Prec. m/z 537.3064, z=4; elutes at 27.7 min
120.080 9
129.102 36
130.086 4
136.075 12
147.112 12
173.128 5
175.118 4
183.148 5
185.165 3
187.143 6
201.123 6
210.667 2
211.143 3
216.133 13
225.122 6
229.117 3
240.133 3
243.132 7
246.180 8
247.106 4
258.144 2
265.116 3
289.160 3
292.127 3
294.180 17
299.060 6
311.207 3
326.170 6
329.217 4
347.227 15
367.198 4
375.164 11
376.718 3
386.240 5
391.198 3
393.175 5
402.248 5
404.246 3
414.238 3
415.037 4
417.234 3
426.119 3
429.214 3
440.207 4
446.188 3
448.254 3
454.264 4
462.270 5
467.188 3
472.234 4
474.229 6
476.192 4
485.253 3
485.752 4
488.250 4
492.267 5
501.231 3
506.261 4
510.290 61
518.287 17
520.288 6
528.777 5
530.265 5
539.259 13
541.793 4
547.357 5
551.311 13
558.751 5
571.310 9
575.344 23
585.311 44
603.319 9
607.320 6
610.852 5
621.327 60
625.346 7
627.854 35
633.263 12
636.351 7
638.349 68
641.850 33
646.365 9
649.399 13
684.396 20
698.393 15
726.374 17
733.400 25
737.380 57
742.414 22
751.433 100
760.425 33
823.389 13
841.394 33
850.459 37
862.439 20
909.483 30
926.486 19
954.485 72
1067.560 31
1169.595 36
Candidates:
1. LSKPIDNTGKDLIIQYTVK: 99%
Modified residues: none
Monoisotopic mass: 2145.2045 Da
Error: -3.7 ppm
Explained intensity: 39%
Bonds covered: 11 of 18
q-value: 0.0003
Source protein: Calreticulin (PPAR00522_LOCUS11289, A0A7S0YGD2)
Measured neutral mass: 2145.196 Da
Order not fixed by the main ion series: L1-S2, P4-G9, K10-D11
Explained peaks: 129.10 is y1-H2O, 130.09 is y1-NH3, 136.08 is imm(Y), 147.11 is y1, 173.13 is a2, 201.12 is b2, 246.18 is y2, 311.21 is b3-H2O, 326.17 is int. PID, 329.22 is b3, 347.23 is y3, 375.16 is int. QYT-H2O, 393.18 is int. QYT, 454.26 is int. KPID, 506.26 is int. IQYT, 510.29 is y4, 585.31 is b11^2, 621.33 is y5-NH3, 638.35 is y5, 641.85 is b12^2, 698.39 is b13^2, 751.43 is y6, 926.49 is b9

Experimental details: The sample derives from Polytomella sp. SAG 198.80. Sample conditions: strain: SAG 198.80; material: cells; medium: HBP medium with butyrate (1 gC/L); time: exponential growth phase. The proteins had been digested by trypsin. Spectra from Q Exactive HF.